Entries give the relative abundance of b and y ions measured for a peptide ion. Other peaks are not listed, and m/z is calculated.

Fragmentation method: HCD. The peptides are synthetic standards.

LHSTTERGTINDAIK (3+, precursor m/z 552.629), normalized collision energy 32
mass: 147.113 intensity: 200 assignment: y1
mass: 251.150 intensity: 480 assignment: b2
mass: 260.197 intensity: 70 assignment: y2
mass: 331.234 intensity: 80 assignment: y3
mass: 338.182 intensity: 30 assignment: b3
mass: 492.249 intensity: 10 assignment: b9++
mass: 494.283 intensity: 20 assignment: y9++
mass: 548.791 intensity: 10 assignment: b10++
mass: 560.304 intensity: 20 assignment: y5
mass: 605.812 intensity: 30 assignment: b11++
mass: 609.328 intensity: 20 assignment: y11++
mass: 659.852 intensity: 120 assignment: y12++
mass: 663.326 intensity: 140 assignment: b12++
mass: 698.844 intensity: 140 assignment: b13++
mass: 703.368 intensity: 1000 assignment: y13++
mass: 755.386 intensity: 10 assignment: b14++
mass: 771.897 intensity: 70 assignment: y14++
mass: 831.457 intensity: 20 assignment: y8
mass: 1396.682 intensity: 10 assignment: b13

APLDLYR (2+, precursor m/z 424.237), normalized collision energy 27
mass: 169.097 intensity: 170 assignment: b2
mass: 175.119 intensity: 40 assignment: y1
mass: 282.181 intensity: 20 assignment: b3
mass: 338.182 intensity: 40 assignment: y2
mass: 388.719 intensity: 1000 assignment: y6++
mass: 397.208 intensity: 20 assignment: b4
mass: 451.266 intensity: 160 assignment: y3
mass: 566.293 intensity: 530 assignment: y4
mass: 679.377 intensity: 620 assignment: y5
mass: 776.430 intensity: 120 assignment: y6

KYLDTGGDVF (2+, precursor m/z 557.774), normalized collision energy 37
mass: 166.086 intensity: 1000 assignment: y1
mass: 265.155 intensity: 50 assignment: y2
mass: 292.166 intensity: 40 assignment: b2
mass: 405.250 intensity: 140 assignment: b3
mass: 520.277 intensity: 180 assignment: b4
mass: 621.324 intensity: 60 assignment: b5
mass: 678.346 intensity: 30 assignment: b6
mass: 735.367 intensity: 80 assignment: b7
mass: 850.394 intensity: 700 assignment: b8
mass: 949.463 intensity: 60 assignment: b9

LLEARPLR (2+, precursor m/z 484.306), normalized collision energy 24
mass: 175.119 intensity: 360 assignment: y1
mass: 227.175 intensity: 200 assignment: b2
mass: 306.701 intensity: 1000 assignment: y5++
mass: 356.218 intensity: 30 assignment: b3
mass: 371.222 intensity: 60 assignment: y6++
mass: 385.256 intensity: 160 assignment: y3
mass: 427.764 intensity: 30 assignment: y7++
mass: 583.356 intensity: 90 assignment: b5
mass: 741.437 intensity: 40 assignment: y6
mass: 793.493 intensity: 220 assignment: b7

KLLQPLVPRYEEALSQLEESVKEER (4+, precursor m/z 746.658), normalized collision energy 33
mass: 175.119 intensity: 376 assignment: y1
mass: 242.186 intensity: 118 assignment: b2
mass: 304.162 intensity: 258 assignment: y2
mass: 355.270 intensity: 97 assignment: b3
mass: 374.203 intensity: 54 assignment: y6++
mass: 433.204 intensity: 129 assignment: y3
mass: 438.725 intensity: 97 assignment: y7++
mass: 483.329 intensity: 54 assignment: b4
mass: 503.246 intensity: 54 assignment: y8++
mass: 559.788 intensity: 118 assignment: y9++
mass: 561.299 intensity: 323 assignment: y4
mass: 580.001 intensity: 54 assignment: b15+++
mass: 660.367 intensity: 194 assignment: y5
mass: 667.333 intensity: 32 assignment: y11++
mass: 731.366 intensity: 86 assignment: y18+++
mass: 733.922 intensity: 129 assignment: b12++
mass: 747.400 intensity: 1000 assignment: y6
mass: 769.440 intensity: 376 assignment: b13++
mass: 825.983 intensity: 226 assignment: b14++
mass: 834.434 intensity: 602 assignment: y21+++
mass: 869.499 intensity: 204 assignment: b15++
mass: 876.442 intensity: 376 assignment: y7
mass: 877.120 intensity: 43 assignment: y22+++
mass: 914.815 intensity: 43 assignment: y23+++
mass: 933.528 intensity: 269 assignment: b16++
mass: 952.510 intensity: 75 assignment: y24+++
mass: 990.070 intensity: 65 assignment: b17++
mass: 1005.485 intensity: 365 assignment: y8
mass: 1096.545 intensity: 108 assignment: y18++
mass: 1118.569 intensity: 194 assignment: y9
mass: 1251.148 intensity: 237 assignment: y21++

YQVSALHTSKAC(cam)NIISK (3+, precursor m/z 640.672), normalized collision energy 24
mass: 147.113 intensity: 20 assignment: y1
mass: 234.145 intensity: 20 assignment: y2
mass: 292.129 intensity: 330 assignment: b2
mass: 391.198 intensity: 50 assignment: b3
mass: 478.230 intensity: 10 assignment: b4
mass: 561.303 intensity: 20 assignment: y10++
mass: 593.814 intensity: 10 assignment: b11++
mass: 629.832 intensity: 40 assignment: y11++
mass: 686.374 intensity: 40 assignment: y12++
mass: 721.893 intensity: 50 assignment: y13++
mass: 734.387 intensity: 20 assignment: y6
mass: 765.409 intensity: 410 assignment: y14++
mass: 787.393 intensity: 30 assignment: b14++
mass: 805.424 intensity: 20 assignment: y7
mass: 814.943 intensity: 1000 assignment: y15++
mass: 843.935 intensity: 20 assignment: b15++
mass: 878.972 intensity: 70 assignment: y16++
mass: 1121.598 intensity: 10 assignment: y10

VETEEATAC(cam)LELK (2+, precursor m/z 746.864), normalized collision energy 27
mass: 147.113 intensity: 300 assignment: y1
mass: 229.118 intensity: 1000 assignment: b2
mass: 260.197 intensity: 210 assignment: y2
mass: 330.166 intensity: 260 assignment: b3
mass: 389.239 intensity: 150 assignment: y3
mass: 459.209 intensity: 120 assignment: b4
mass: 502.324 intensity: 130 assignment: y4
mass: 588.251 intensity: 90 assignment: b5
mass: 632.808 intensity: 190 assignment: y11++
mass: 659.288 intensity: 100 assignment: b6
mass: 662.354 intensity: 410 assignment: y5
mass: 697.329 intensity: 30 assignment: y12++
mass: 733.391 intensity: 500 assignment: y6
mass: 760.336 intensity: 30 assignment: b7
mass: 834.439 intensity: 900 assignment: y7
mass: 905.476 intensity: 870 assignment: y8
mass: 1034.519 intensity: 870 assignment: y9
mass: 1163.561 intensity: 420 assignment: y10
mass: 1264.609 intensity: 860 assignment: y11
mass: 1393.651 intensity: 40 assignment: y12